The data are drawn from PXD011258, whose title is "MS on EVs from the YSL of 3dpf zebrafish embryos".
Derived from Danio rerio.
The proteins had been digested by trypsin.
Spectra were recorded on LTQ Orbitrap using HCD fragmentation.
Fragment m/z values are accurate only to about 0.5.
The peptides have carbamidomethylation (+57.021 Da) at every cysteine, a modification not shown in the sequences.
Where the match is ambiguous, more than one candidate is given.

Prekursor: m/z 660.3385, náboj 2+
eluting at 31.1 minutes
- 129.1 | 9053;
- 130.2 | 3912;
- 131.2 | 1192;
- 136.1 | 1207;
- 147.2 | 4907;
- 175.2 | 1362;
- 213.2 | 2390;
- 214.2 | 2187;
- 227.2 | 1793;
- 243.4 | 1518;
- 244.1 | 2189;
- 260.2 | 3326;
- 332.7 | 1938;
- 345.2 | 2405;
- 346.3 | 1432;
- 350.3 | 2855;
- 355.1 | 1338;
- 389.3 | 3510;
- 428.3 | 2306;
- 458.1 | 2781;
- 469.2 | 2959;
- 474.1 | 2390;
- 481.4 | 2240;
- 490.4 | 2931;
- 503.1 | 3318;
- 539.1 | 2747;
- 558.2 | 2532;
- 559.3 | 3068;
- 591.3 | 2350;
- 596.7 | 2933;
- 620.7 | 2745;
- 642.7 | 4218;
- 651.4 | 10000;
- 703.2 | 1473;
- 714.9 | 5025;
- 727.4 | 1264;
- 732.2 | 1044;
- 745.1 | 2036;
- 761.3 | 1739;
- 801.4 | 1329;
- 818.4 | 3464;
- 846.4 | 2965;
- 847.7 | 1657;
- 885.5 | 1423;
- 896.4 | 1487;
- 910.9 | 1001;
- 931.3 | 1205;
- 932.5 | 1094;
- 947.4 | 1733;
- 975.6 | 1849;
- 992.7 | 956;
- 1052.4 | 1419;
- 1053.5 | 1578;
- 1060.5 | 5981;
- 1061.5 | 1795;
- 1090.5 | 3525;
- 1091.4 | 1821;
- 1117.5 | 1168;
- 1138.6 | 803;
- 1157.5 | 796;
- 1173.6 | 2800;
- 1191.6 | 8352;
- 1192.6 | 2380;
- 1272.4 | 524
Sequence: KTDESAEGIELK (near certain, 99%)
Modifications: none
Formula: C55H94N14O23
Theoretical neutral mass: 1318.6616 Da
Mass error: +0.6 ppm
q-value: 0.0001
Protein's organism: Danio rerio
Annotated peaks: y1-H2O 129.1 | y1 147.2 | b2-NH3 213.2 | y2 260.2 | b3 345.2 | y3 389.3 | b4 474.1 | y5 559.3 | p-H2O(2+) 651.4 | b7 761.3 | b8-NH3 801.4 | b8 818.4 | y8 846.4 | b9 931.3 | y9 975.6 | b10 1060.5 | b10 isotope 1061.5 | y10 1090.5 | y10 isotope 1091.4 | b11 1173.6 | y11 1191.6 | y11 isotope 1192.6